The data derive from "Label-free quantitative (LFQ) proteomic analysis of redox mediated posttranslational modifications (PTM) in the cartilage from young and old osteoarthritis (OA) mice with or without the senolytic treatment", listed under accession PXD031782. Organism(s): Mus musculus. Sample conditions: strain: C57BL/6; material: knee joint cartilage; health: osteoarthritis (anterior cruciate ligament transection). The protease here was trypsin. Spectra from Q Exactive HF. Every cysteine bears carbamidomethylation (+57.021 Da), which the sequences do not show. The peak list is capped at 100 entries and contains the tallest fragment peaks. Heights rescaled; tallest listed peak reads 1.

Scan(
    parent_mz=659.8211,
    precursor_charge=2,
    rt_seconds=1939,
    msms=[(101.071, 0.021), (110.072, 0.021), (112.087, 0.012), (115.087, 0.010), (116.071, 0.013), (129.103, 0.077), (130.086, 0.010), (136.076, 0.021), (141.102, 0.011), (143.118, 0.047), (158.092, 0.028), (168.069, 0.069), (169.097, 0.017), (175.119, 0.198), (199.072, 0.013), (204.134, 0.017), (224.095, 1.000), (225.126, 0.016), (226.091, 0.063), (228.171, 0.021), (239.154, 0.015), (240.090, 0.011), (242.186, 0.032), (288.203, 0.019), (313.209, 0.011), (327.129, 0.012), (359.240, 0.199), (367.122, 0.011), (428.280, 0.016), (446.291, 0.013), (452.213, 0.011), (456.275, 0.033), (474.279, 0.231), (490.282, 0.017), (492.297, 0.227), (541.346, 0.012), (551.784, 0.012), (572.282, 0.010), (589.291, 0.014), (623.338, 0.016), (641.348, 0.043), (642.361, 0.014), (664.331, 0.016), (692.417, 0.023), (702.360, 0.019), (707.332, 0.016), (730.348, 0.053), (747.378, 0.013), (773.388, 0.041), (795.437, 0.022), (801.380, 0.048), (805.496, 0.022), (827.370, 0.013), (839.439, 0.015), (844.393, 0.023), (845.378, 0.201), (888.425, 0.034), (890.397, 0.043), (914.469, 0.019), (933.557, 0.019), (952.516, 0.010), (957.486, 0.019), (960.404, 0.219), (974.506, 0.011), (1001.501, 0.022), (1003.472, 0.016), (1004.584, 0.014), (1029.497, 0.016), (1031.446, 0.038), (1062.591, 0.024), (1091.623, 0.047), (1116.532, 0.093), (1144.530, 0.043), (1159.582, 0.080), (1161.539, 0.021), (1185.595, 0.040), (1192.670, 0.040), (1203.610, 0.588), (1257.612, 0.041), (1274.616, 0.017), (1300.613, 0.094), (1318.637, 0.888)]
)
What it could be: no reliable match